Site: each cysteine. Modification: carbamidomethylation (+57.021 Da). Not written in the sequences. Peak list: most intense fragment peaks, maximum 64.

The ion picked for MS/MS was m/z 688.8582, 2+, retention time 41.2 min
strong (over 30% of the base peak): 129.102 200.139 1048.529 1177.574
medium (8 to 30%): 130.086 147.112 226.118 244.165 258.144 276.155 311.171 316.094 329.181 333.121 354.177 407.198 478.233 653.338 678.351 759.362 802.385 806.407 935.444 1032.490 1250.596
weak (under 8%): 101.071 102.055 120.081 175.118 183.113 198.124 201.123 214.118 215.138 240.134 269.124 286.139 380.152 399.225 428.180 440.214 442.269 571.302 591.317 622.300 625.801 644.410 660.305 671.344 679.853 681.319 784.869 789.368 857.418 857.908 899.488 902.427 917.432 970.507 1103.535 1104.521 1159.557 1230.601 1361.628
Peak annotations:
  147.11 y_1 +K
  276.16 y_2 +E
  407.20 y_3 +M
  478.23 y_4 +A
  591.32 y_5 +L
  678.35 y_6 +S
  806.41 y_7 +Q
  935.44 y_8 +E
  1048.53 y_9 +L
  1177.57 y_10 +E
  653.34 y_11^2 +K
  200.14 b_2 +AK
  329.18 b_3 +E
  442.27 b_4 +L
  571.30 b_5 +E
  899.49 b_8 +QSL
  970.51 b_9 +A
  1230.60 b_11 +ME
  129.10 y_1-18
  130.09 y_1-17
  258.14 y_2-18
  917.43 y_8-18
  1159.56 y_10-18
  183.11 b_2-17
  311.17 b_3-18
  679.85 parent-18^2
  201.12 int. SL
  101.07 Imm-Q
  102.06 Imm-E
Proposed peptide: AKELEQSLAMEK, 0.99
Calculated monoisotopic mass: 1375.7017 Da | Mass error: +0.1 ppm | Bond coverage: 11 of 11 | Source protein: C2 domain-containing protein (AXG93_879s1070, A0A176WS12) | Position in protein: 1418-1429

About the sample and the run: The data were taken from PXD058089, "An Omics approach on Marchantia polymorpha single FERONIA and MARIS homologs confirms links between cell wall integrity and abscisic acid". Taxonomy: Marchantia polymorpha. The sample: run type: fraction series; material: thallus with rhizoids; pooled conditions: Tak-1, Tak-2, Mpfer-1, Mpmri-1; extract: strong cation exchange fractionation; fraction: SCX fraction 7. Protease: trypsin. The peptide ions were fragmented by HCD; the mass spectrometer was Q Exactive Plus.